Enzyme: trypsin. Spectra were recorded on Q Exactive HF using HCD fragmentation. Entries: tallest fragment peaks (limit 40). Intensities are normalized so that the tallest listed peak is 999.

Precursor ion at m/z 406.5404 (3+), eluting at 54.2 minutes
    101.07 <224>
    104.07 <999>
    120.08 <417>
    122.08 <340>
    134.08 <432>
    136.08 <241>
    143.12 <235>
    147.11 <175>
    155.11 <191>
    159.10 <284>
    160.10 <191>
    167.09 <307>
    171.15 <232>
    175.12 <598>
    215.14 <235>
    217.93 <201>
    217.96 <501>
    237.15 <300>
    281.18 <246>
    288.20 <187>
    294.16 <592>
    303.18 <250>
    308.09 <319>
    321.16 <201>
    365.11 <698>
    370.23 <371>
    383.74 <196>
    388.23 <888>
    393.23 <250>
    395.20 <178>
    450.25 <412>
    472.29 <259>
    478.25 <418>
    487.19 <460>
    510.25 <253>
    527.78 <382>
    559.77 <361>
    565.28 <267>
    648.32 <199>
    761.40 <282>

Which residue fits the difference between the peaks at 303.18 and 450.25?
Peak-to-peak difference 147.07; matches phenylalanine (F), residue mass 147.07.

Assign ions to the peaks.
{"y1": 175.12, "immonium F": 120.08, "y3": 450.25, "y8-CH4SO^2": 527.78, "y8^2": 559.77, "y4": 565.28, "y7^2": 510.25, "b3": 393.23, "y2": 303.18, "a2": 171.15, "immonium Q": 101.07}

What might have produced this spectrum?
VVH[Carbamidomethyl]IM[Oxidation]DFQR
Est. probability: 90%
Alternative assignments: -